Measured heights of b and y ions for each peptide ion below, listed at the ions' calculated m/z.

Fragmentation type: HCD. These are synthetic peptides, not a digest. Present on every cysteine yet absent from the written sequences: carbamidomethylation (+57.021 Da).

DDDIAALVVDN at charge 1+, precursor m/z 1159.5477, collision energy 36
231.061 262 b2+
346.088 999 b3+
459.172 324 b4+
530.209 503 b5+
601.246 488 b6+

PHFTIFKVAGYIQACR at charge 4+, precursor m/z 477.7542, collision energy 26
175.119 97 y1+
203.597 19 y3++
235.119 213 b2+
267.626 53 y4++
324.168 43 y5++
335.150 153 y2+
382.187 43 b3+
406.187 756 y3+
483.235 73 b4+
521.298 14 b9++
534.245 999 y4+
549.808 167 b10++
583.311 16 y10++
596.319 160 b5+
631.340 680 b11++
647.329 41 y5+
687.882 85 b12++
743.388 197 b6+
871.482 21 b7+

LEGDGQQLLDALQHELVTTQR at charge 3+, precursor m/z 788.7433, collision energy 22
175.119 93 y1+
243.134 773 b2+
300.155 103 b3+
415.182 241 b4+
492.267 81 y8++
556.296 79 y9++
604.341 103 y5+
648.357 162 y11++
705.870 312 y12++
728.321 61 b7+
762.412 386 y13++
818.954 279 y14++
824.402 121 b15++
841.405 106 b8+
846.468 82 y7+
880.944 83 b16++
882.984 371 y15++
930.479 122 b17++
947.013 103 y16++
954.489 92 b9+
975.524 425 y17++
1033.037 173 y18++
1061.548 999 y19++
1069.516 161 b10+
1126.069 145 y20++

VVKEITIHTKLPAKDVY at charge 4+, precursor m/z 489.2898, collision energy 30
182.081 999 y1+
199.144 223 b2+
281.150 55 y2+
327.239 23 b3+
346.684 646 y6++
383.905 31 b10+++
391.221 81 y10+++
403.226 47 y7++
421.599 100 b11+++
428.915 31 y11+++
453.950 29 b12+++
456.282 87 b4+
460.782 34 b8++
462.598 96 y12+++
467.274 53 y8++
517.798 810 y9++
520.328 88 b14+++
524.271 78 y4+
558.670 229 b15+++
569.366 39 b5+
575.353 218 b10++
586.005 751 y15+++
586.327 966 y10++
591.693 202 b16+++
595.309 166 y5+
619.028 179 y16+++
631.895 107 b11++
642.869 118 y11++
670.413 69 b6+
692.361 510 y6+
693.393 556 y12++
749.935 75 y13++
805.445 108 y7+
814.456 141 y14++
837.501 33 b15++
933.540 42 y8+
1034.588 44 y9+

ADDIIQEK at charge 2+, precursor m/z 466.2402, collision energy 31
147.113 405 y1+
187.071 634 b2+
276.155 206 y2+
302.098 687 b3+
404.214 281 y3+
415.182 102 b4+
517.298 999 y4+
528.266 91 b5+
630.382 330 y5+
745.409 879 y6+
860.436 334 y7+

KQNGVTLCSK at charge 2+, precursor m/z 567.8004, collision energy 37
147.113 260 y1+
257.161 320 b2+
494.748 48 b9++
503.753 155 y9++
507.260 108 y4+
764.397 27 y7+
878.440 93 y8+
988.488 93 b9+
1006.499 999 y9+

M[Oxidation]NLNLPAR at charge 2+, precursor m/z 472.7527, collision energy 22
175.119 68 y1+
246.156 50 y2+
262.086 472 b2+
342.214 16 y6++
343.209 942 y3+
375.170 497 b3+
456.293 361 y4+
489.213 168 b4+
570.336 999 y5+
602.297 325 b5+
683.420 490 y6+
699.349 7 b6+
770.387 31 b7+
797.463 148 y7+

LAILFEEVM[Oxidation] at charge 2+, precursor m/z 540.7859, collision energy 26
166.053 999 y1+
185.128 168 b2+
265.122 267 y2+
298.213 225 b3+
394.164 57 y3+
411.297 67 b4+
523.207 92 y4+
670.275 158 y5+
687.408 43 b6+
783.359 97 y6+
816.450 83 b7+
896.443 54 y7+
915.519 53 b8+

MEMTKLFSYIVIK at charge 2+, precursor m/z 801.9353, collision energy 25
147.113 400 y1+
260.197 481 y2+
261.090 458 b2+
359.265 226 y3+
392.131 187 b3+
472.349 102 y4+
493.179 378 b4+
555.850 54 y9++
566.264 113 b9++
606.374 183 y10++
621.273 229 b5+
622.806 254 b10++
635.413 100 y5+
671.894 999 y11++
672.341 130 b11++
722.445 336 y6+
734.358 440 b6+
736.415 295 y12++
869.513 805 y7+
881.426 199 b7+
968.458 63 b8+
982.597 884 y8+
1110.692 357 y9+
1131.521 189 b9+
1211.740 389 y10+
1244.605 304 b10+
1342.780 134 y11+
1343.674 363 b11+
1456.758 204 b12+

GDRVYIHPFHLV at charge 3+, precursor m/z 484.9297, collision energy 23
118.086 67 y1+
231.170 117 y2+
306.679 109 y5++
368.229 38 y3+
375.208 75 y6++
421.219 338 b7++
543.280 58 b9++
591.289 38 b5+
611.809 999 b10++
668.352 125 b11++
704.373 206 b6+
841.432 135 b7+

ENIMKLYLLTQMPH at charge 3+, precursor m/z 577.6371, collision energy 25
156.077 160 y1+
244.093 161 b2+
253.130 585 y2+
256.618 23 y4++
307.142 214 y5++
357.177 77 b3+
363.684 113 y6++
384.170 179 y3+
420.226 23 y7++
446.733 17 b7++
488.217 21 b4+
503.276 57 b8++
512.229 223 y4+
613.276 999 y5+
622.347 97 y10++
687.867 194 y11++
726.360 477 y6+
729.396 76 b6+
744.409 157 y12++
801.431 23 y13++
839.444 115 y7+
892.460 152 b7+
1002.508 41 y8+
1005.544 230 b8+
1118.628 44 b9+